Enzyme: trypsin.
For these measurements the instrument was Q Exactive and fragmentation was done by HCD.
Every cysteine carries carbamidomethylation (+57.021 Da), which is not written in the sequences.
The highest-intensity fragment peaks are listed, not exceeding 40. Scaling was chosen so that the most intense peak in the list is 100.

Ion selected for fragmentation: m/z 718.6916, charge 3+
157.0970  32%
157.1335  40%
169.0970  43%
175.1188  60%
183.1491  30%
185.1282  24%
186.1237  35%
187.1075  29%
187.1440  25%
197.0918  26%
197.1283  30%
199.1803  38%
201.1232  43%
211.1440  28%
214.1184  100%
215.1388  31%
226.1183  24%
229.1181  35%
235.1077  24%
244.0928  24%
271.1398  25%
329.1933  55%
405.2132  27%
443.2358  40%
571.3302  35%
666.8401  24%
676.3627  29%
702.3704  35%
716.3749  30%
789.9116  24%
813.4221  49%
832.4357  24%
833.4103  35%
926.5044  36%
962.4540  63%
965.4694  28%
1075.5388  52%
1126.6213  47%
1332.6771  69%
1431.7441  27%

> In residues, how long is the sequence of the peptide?
The peptide has 20 residues.

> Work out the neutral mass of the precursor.
2153.053 Da, obtained as 3 × (m/z − 1.00728).

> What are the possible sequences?
1. VGNSSMFVGSLIEMMKNPGR (near certain)

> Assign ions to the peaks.
b2 = 157.0970, y1 = 175.1188, int. SL = 201.1232, b3 = 271.1398, y3 = 329.1933, y4 = 443.2358, y5 = 571.3302, y12++ = 666.8401, y6 = 702.3704, y13++ = 716.3749, y14++ = 789.9116, y7 = 833.4103, y8 = 962.4540, y9 = 1075.5388, y12 = 1332.6771, y13 = 1431.7441

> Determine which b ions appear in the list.
b2 and b3.

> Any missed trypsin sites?
Missed cleavage count: 1; located after K16.

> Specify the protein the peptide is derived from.
2-dehydro-3-deoxy-phosphogluconate aldolase (eda, C7G665), residues 242 to 261.